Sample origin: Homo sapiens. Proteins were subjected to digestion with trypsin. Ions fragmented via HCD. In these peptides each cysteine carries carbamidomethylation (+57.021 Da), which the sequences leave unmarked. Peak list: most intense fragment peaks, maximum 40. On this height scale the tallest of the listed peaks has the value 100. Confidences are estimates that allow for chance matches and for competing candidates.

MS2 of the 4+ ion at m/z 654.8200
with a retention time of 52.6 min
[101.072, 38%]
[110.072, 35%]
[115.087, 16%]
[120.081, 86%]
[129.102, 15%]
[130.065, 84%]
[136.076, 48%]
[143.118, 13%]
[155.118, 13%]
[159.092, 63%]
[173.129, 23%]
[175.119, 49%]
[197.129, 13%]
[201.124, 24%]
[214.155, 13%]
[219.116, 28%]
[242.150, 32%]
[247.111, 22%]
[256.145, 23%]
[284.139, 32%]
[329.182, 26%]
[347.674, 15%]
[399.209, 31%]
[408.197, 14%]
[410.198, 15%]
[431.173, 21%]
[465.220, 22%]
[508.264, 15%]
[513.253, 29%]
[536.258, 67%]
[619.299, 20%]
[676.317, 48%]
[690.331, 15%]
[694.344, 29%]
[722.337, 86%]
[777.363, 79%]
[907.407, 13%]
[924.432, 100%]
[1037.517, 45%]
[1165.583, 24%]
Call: AAQHGAWPWM[Oxidation]VSLQIFTYNSHR, secure, 99%
Protein: Acrosin (ACR, P10323)
Observed mass: 2615.251 Da
Labelled peaks:
  101.072 imm(Q)
  110.072 imm(H)
  115.087 a2
  120.081 imm(F)
  136.076 imm(Y)
  159.092 imm(W)
  173.129 int SL-CO
  175.119 y1
  201.124 int SL
  214.155 int LQ-CO
  219.116 int M[Oxidation]V-CO
  242.150 int LQ
  247.111 int M[Oxidation]V
  256.145 int WP-CO
  284.139 int WP
  329.182 int SLQ
  399.209 y3
  408.197 b4
  410.198 b8 2+
  431.173 int PWM[Oxidation]
  465.220 b5
  508.264 a6
  513.253 y4
  536.258 b6
  619.299 y20 4+
  676.317 y5
  694.344 y16 3+
  722.337 b7
  777.363 y6
  907.407 y7-NH3
  924.432 y7
  1037.517 y8
  1165.583 y9